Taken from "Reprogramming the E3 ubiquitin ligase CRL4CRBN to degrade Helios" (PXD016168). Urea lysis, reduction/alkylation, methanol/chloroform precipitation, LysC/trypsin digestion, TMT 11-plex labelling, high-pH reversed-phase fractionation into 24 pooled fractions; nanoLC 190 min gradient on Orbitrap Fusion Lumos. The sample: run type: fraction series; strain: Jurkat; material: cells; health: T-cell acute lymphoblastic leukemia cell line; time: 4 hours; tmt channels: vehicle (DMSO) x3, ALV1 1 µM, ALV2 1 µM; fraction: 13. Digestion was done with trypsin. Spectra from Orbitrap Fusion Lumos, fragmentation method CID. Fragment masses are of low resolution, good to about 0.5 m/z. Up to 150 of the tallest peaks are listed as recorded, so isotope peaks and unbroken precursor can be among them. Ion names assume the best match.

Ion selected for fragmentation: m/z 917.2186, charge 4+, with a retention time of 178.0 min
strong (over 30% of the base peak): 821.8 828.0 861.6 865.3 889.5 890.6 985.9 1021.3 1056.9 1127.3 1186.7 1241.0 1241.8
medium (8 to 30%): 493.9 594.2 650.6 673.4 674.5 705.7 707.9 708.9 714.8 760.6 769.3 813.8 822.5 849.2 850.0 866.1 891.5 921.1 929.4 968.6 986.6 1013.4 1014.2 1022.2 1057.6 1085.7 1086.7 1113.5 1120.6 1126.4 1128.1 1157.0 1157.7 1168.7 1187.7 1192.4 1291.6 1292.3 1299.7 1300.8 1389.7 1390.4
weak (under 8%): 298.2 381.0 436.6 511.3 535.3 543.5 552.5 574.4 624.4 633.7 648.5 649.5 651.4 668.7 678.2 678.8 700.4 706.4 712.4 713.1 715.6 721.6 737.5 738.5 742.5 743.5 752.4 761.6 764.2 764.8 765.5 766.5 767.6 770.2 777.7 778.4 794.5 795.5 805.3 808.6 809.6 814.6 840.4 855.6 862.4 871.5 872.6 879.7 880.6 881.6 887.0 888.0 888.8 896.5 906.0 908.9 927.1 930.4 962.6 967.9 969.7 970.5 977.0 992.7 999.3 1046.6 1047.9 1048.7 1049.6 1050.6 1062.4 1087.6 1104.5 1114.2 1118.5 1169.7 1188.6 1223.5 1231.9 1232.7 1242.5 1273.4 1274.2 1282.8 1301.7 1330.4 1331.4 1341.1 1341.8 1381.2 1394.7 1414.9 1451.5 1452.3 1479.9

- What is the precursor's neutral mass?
  3664.845 Da, calculated as (m/z − 1.00728) × 4.

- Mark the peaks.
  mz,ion
794.5,y6
1046.6,y8
1299.7,y11
650.6,y11++
865.3,y15++
929.4,y16++
985.9,y17++
1021.3,y18++
1056.9,y19++
1113.5,y20++
1157.0,y21++
1192.4,y22++
1241.0,y23++
1291.6,y24++
1389.7,y26++
574.4,b3
673.4,b4
760.6,b5
889.5,b6
986.6,b7
493.9,b7++
1085.7,b8
1186.7,b9
1013.4,b18++
1120.6,b20++
968.6,b7-H2O
1168.7,b9-H2O
1057.6,a8
674.5,b4 isotope
761.6,b5 isotope
890.6,b6 isotope
969.7,b7-H2O isotope
1086.7,b8 isotope
1169.7,b9-H2O isotope
1187.7,b9 isotope
1300.8,y11 isotope

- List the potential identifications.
  (tmt)-QDTVSEPVTPASLAALQSDVQPVGHDYVEEVR, 98%

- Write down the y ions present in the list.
  y6, y8, y11, y15, y16, y17, y18, y19, y20, y21, y22, y23, y24 and y26.

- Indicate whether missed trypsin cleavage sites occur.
  No, none.

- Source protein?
  Zinc finger RNA-binding protein (ZFR, Q96KR1), residues 542 to 573.

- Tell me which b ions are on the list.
  b3, b4, b5, b6, b7, b8, b9, b18 and b20.